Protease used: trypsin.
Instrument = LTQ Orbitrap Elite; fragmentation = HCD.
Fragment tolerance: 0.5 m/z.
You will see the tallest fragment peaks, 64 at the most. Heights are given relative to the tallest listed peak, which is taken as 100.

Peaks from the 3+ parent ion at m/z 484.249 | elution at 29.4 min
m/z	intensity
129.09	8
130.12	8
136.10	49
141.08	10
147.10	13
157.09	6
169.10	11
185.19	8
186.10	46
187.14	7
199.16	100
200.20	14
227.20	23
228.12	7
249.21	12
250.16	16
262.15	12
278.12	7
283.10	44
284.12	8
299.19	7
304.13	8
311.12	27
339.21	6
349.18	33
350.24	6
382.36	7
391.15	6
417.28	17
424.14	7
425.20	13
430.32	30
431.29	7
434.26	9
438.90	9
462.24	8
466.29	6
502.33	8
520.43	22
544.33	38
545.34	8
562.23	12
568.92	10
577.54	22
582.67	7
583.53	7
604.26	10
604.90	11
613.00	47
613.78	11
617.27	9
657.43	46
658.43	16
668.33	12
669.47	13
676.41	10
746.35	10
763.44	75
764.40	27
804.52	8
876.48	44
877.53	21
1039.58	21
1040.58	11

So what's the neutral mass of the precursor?
1449.725 Da, found by subtracting 1.00728 from the m/z and multiplying the difference by 3.

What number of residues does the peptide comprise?
Its length is 12 residues.

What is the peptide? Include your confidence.
LIANYISNHYDK [99%]

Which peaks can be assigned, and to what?
147.10 y1; 262.15 y2; 425.20 y3; 562.23 y4; 676.41 y5; 763.44 y6; 382.36 y6²⁺; 876.48 y7; 438.90 y7²⁺; 1039.58 y8; 520.43 y8²⁺; 577.54 y9²⁺; 613.00 y10²⁺; 669.47 y11²⁺; 227.20 b2; 129.09 y1-H2O; 130.12 y1-NH3; 544.33 y4-H2O; 746.35 y6-NH3; 199.16 a2; 136.10 immonium Y; 764.40 y6 M+1; 877.53 y7 M+1; 1040.58 y8 M+1

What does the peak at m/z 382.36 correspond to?
Assignment for m/z 382.36: y6²⁺, i.e. the last 6 residues (SNHYDK), charge 2+.

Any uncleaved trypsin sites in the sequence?
None.

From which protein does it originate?
Transcriptional regulator, RpiR family (Ccel_1734, B8I2U2, Ruminiclostridium cellulolyticum), residues 27 to 38.

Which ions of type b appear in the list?
b2.